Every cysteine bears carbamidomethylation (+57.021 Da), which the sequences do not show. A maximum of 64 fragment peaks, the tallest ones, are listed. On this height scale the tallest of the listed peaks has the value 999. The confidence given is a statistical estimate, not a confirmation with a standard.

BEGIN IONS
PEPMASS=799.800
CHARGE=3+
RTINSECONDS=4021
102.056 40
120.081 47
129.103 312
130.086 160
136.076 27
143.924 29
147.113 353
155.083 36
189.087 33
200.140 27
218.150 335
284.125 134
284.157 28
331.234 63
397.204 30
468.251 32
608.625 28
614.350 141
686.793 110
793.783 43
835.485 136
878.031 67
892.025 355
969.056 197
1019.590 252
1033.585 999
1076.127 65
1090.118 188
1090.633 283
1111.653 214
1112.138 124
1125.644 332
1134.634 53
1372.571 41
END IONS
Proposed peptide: STITSREIQTAVRLLLPGELAK isolated at M+1
Est. probability: 90%
Other contenders: none in contention
Calculated mass: 2395.3799 Da | Intensity explained: 74% | Backbone bonds with an ion: 7 of 21 | Order taken from the database: S1-T2, I3-L15, P17-G18
Fragment annotation:
m/z 147.113: y1
m/z 218.150: y2
m/z 331.234: y3
m/z 614.350: y6
m/z 189.087: b2
m/z 835.485: b15^2+
m/z 892.025: b16^2+
m/z 969.056: b18^2+
m/z 1033.585: b19^2+
m/z 1090.118: b20^2+
m/z 1125.644: b21^2+
m/z 129.103: y1-H2O
m/z 130.086: y1-NH3
m/z 200.140: y2-H2O
m/z 284.157: b3-H2O
m/z 793.783: precursor-NH3^3+
m/z 155.083: internal PG
m/z 284.125: internal PGE
m/z 102.056: imm(E)

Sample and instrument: The sample material stems from Homo sapiens. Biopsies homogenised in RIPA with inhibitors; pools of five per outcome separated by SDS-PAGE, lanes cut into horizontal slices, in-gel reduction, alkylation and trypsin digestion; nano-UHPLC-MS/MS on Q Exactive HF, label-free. Sample conditions: run type: fraction series; material: kidney cortex biopsy, pooled; fraction: gel slice 22. Digestion enzyme: trypsin. Data acquired on Q Exactive HF.